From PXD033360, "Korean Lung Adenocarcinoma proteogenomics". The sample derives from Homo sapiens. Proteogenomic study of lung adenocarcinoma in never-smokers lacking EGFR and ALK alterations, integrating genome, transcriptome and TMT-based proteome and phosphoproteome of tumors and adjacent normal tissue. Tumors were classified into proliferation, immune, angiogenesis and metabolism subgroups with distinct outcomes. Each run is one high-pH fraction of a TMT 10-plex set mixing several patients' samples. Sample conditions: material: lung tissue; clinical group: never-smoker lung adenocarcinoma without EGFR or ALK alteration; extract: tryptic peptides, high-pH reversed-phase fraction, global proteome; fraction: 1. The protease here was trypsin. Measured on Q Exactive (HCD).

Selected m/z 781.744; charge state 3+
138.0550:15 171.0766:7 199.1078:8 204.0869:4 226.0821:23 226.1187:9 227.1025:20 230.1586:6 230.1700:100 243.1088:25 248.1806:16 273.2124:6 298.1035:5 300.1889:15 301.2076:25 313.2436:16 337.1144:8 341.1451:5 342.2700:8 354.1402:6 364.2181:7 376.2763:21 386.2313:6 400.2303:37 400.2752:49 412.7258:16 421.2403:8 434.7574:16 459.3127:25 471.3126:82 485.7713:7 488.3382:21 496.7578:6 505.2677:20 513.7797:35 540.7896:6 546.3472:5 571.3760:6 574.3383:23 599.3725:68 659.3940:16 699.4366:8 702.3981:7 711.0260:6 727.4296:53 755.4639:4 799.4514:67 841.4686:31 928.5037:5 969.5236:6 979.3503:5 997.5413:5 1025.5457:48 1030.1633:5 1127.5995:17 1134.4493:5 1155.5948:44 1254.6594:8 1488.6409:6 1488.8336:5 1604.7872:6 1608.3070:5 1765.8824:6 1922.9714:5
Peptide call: [+229.1629]-AVAQQNQGEVPEPQDM[+15.9949]K[+229.1629], favoured, 75%; [+229.1629]-AVAQQNQGEVPEP[+15.9949]QDMK[+229.1629], outside chance, 5%; [+229.1629]-AVAQQNQGEVP[+15.9949]EPQDMK[+229.1629], outside chance, 5%
Observed mass: 2342.210 Da
Assignments, assuming the first:
y1: 376.2763
b1: 301.2076
b2: 400.2752
b3: 471.3126
b4: 599.3725
b5: 727.4296
b6: 841.4686
b7: 969.5236
b9: 1155.5948
b10: 1254.6594
y2-CH4SO: 459.3127
y3-CH4SO: 574.3383
y4-CH4SO: 702.3981
y5-CH4SO: 799.4514
y7-CH4SO: 1025.5457
a1: 273.2124
a4: 571.3760
a5: 699.4366
a9: 1127.5995
internal PQD: 341.1451
tag ion: 230.1700